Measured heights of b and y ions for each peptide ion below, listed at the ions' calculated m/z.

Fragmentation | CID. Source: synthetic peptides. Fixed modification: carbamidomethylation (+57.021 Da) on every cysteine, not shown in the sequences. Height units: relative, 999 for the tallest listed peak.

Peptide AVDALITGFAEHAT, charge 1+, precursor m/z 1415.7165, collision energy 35
1. 470.261 10 b5
2. 528.241 20 y5
3. 583.345 20 b6
4. 675.310 30 y6
5. 684.393 20 b7
6. 732.331 80 y7
7. 741.414 10 b8
8. 833.379 100 y8
9. 888.483 90 b9
10. 946.463 50 y9
11. 959.520 60 b10
12. 1059.547 30 y10
13. 1088.562 80 b11
14. 1130.584 170 y11
15. 1225.621 539 b12
16. 1245.611 40 y12
17. 1296.658 999 b13

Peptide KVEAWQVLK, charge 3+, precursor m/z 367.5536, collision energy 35
1. 147.113 70 y1
2. 180.136 30 y3++
3. 228.171 90 b2
4. 244.166 70 y4++
5. 260.197 110 y2
6. 307.668 639 b5++
7. 337.205 50 y5++
8. 357.213 90 b3
9. 359.265 999 y3
10. 371.698 20 b6++
11. 421.232 150 b7++
12. 428.250 200 b4
13. 437.245 190 y7++
14. 477.774 140 b8++
15. 487.324 380 y4
16. 614.330 110 b5
17. 742.388 40 b6
18. 841.457 20 b7

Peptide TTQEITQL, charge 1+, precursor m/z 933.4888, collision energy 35
1. 331.161 40 b3
2. 361.208 60 y3
3. 460.204 250 b4
4. 474.292 70 y4
5. 573.288 689 b5
6. 603.335 80 y5
7. 674.336 519 b6
8. 731.393 130 y6
9. 802.394 999 b7

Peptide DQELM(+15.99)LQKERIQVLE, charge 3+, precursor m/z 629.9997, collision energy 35
1. 261.145 40 y2
2. 360.213 10 y3
3. 571.830 20 y9++
4. 700.864 30 b11++
5. 701.890 20 y11++
6. 758.432 20 y12++
7. 764.893 160 b12++
8. 814.427 729 b13++
9. 822.953 70 y13++
10. 870.969 999 b14++

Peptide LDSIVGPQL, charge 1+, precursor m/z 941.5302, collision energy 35
1. 316.150 10 b3
2. 357.213 669 y3
3. 414.235 929 y4
4. 513.303 999 y5
5. 528.303 110 b5
6. 585.324 60 b6
7. 626.387 100 y6
8. 682.377 20 b7
9. 713.419 130 y7
10. 810.436 410 b8
11. 828.446 40 y8

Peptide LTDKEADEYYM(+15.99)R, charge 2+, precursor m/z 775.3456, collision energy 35
1. 322.154 39 y2
2. 330.166 39 b3
3. 458.261 171 b4
4. 485.218 158 y3
5. 587.304 447 b5
6. 610.766 605 y9++
7. 648.281 381 y4
8. 658.341 263 b6
9. 668.280 592 y10++
10. 688.290 39 b11++
11. 718.804 329 y11++
12. 777.324 53 y5
13. 892.351 473 y6
14. 902.410 184 b8
15. 963.388 999 y7
16. 1065.474 105 b9
17. 1092.430 880 y8
18. 1220.525 53 y9
19. 1228.537 53 b10
20. 1335.552 92 y10
21. 1375.572 39 b11

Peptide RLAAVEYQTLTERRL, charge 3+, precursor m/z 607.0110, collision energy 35
1. 222.656 538 y3++
2. 444.304 77 y3
3. 511.335 231 b5
4. 516.777 77 b9++
5. 590.328 692 y9++
6. 623.843 77 b11++
7. 640.378 999 b6
8. 766.415 231 b13++
9. 775.420 538 y13++
10. 803.441 231 b7
11. 831.962 768 y14++
12. 931.500 77 b8
13. 1375.722 384 b12

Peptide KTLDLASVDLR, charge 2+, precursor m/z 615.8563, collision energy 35
1. 175.119 10 y1
2. 230.150 20 b2
3. 288.203 899 y2
4. 330.687 20 y6++
5. 343.234 20 b3
6. 403.230 30 y3
7. 458.261 130 b4
8. 502.298 30 y4
9. 571.345 80 b5
10. 589.330 150 y5
11. 642.382 70 b6
12. 660.367 240 y6
13. 729.414 30 b7
14. 773.452 280 y7
15. 828.483 40 b8
16. 888.479 140 y8
17. 943.509 999 b9
18. 1001.563 190 y9
19. 1056.594 10 b10
20. 1102.610 280 y10

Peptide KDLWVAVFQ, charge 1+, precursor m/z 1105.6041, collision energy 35
1. 357.213 30 b3
2. 543.293 50 b4
3. 563.319 10 y5
4. 642.361 250 b5
5. 713.398 230 b6
6. 749.398 20 y6
7. 812.466 999 b7
8. 862.482 20 y7
9. 959.535 979 b8
10. 977.509 20 y8

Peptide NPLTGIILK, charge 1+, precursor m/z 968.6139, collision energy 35
1. 325.187 50 b3
2. 373.281 80 y3
3. 426.235 50 b4
4. 483.256 140 b5
5. 486.365 60 y4
6. 543.386 150 y5
7. 596.340 999 b6
8. 644.434 400 y6
9. 709.424 939 b7
10. 757.518 340 y7
11. 822.508 639 b8
12. 854.571 529 y8